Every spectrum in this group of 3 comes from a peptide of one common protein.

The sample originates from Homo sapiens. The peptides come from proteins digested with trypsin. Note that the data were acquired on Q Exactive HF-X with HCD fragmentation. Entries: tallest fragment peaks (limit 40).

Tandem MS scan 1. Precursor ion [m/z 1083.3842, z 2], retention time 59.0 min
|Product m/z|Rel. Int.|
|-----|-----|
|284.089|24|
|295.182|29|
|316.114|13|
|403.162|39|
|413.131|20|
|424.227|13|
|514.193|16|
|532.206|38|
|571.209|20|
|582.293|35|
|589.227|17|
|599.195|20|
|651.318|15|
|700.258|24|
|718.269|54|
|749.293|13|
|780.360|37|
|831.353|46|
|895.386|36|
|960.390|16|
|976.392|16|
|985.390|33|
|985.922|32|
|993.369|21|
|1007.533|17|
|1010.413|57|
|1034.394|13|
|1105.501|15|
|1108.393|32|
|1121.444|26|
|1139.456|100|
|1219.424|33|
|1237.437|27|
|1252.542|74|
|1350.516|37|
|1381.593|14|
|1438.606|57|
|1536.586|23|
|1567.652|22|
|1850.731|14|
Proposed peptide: FS(ph)GEEGEIEDDES(ph)GTENR(+6) (prob. 0.95); or FS(ph)GEEGEIEDDESGT(ph)ENR(+6) (prob. 0.05)
Fragment assignments for the first candidate: [(1139.456, "y(10)-H3PO4"), (1252.542, "y(11)-H3PO4"), (1438.606, "y(13)-H3PO4"), (1010.413, "y(9)-H3PO4"), (718.269, "b(7)-H3PO4"), (831.353, "b(8)-H3PO4"), (403.162, "b(4)-H3PO4"), (532.206, "b(5)-H3PO4"), (780.360, "y(7)-H3PO4"), (1350.516, "y(11)"), (895.386, "y(8)-H3PO4"), (582.293, "y(5)"), (1219.424, "y(10)-H2O"), (1108.393, "y(9)"), (295.182, "y(2)"), (1237.437, "y(10)"), (1536.586, "y(13)"), (1567.652, "y(14)-H3PO4"), (993.369, "y(8)"), (589.227, "b(6)-H3PO4"), (960.390, "b(9)-H3PO4"), (651.318, "y(6)-H3PO4"), (1381.593, "y(12)-H3PO4"), (749.293, "y(6)"), (1034.394, "precursor-H3PO4^2"), (424.227, "y(3)"), (316.114, "internal GEE")]

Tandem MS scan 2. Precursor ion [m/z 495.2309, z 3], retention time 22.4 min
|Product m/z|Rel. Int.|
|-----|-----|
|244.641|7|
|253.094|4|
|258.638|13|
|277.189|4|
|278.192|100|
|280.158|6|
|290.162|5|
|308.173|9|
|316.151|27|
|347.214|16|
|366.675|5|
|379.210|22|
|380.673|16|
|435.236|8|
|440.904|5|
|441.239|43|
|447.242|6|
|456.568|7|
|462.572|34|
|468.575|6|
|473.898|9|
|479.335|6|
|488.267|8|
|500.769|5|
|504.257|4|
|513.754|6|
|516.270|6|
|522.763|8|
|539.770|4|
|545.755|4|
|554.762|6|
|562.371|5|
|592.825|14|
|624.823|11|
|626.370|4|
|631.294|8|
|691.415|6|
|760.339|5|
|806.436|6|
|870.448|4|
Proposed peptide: HGLAHDEM(ox)K(+4)S(ph)PR(+6) (prob. 0.99)
Fragment assignments: [(278.192, "y(2)"), (462.572, "precursor-H3PO4^3"), (316.151, "b(6)^2"), (379.210, "b(4)"), (347.214, "y(3)-H3PO4"), (380.673, "b(7)^2"), (258.638, "b(5)^2"), (624.823, "y(11)-H3PO4^2"), (473.898, "precursor-CH4SO^3"), (308.173, "b(3)"), (631.294, "b(6)"), (479.335, "y(4)-H3PO4"), (280.158, "y(4)-H2O^2"), (554.762, "b(10)-H3PO4^2"), (516.270, "b(5)"), (290.162, "b(3)-H2O"), (760.339, "b(7)"), (504.257, "y(8)-H3PO4^2"), (870.448, "y(7)-H3PO4"), (539.770, "y(9)-H3PO4^2"), (253.094, "internal HD"), (626.370, "y(5)-H3PO4")]

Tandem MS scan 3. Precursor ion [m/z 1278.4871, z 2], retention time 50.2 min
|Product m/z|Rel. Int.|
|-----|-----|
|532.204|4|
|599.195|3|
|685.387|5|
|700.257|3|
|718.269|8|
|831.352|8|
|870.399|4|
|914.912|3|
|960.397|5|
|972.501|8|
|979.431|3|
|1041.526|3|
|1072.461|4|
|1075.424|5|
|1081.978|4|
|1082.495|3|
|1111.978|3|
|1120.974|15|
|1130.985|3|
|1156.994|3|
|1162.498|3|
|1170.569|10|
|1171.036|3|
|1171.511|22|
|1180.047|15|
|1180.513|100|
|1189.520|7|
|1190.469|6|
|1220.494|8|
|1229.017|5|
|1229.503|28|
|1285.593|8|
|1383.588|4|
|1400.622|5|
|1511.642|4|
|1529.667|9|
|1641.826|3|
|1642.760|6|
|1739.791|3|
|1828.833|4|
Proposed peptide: FS(ph)GEEGEIEDDES(ph)GTENR(+6)EEK(+4) (prob. 0.95)
Fragment assignments: [(1229.503, "precursor-H3PO4^2"), (1170.569, "y(10)-H3PO4"), (1529.667, "y(13)-H3PO4"), (1285.593, "y(11)-H3PO4"), (718.269, "b(7)-H3PO4"), (831.352, "b(8)-H3PO4"), (972.501, "y(8)"), (1642.760, "y(14)-H3PO4"), (1190.469, "b(11)-H3PO4"), (1075.424, "b(10)-H3PO4"), (1400.622, "y(12)-H3PO4"), (685.387, "y(5)"), (960.397, "b(9)-H3PO4"), (1383.588, "y(11)"), (1072.461, "y(19)-H3PO4^2"), (532.204, "b(5)-H3PO4"), (1828.833, "y(16)-H3PO4"), (914.912, "y(16)-H3PO4^2"), (979.431, "y(17)-H3PO4^2"), (1041.526, "y(9)-H3PO4")]

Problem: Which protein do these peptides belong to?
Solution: Thyroid hormone receptor-associated protein 3 (THRAP3, Q9Y2W1).

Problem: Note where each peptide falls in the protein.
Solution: HGLAHDEMKSPR (689-700), FSGEEGEIEDDESGTENR (927-944), FSGEEGEIEDDESGTENREEK (927-947).

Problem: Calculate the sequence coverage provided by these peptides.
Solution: Of 955 residues, they cover 33 (3%).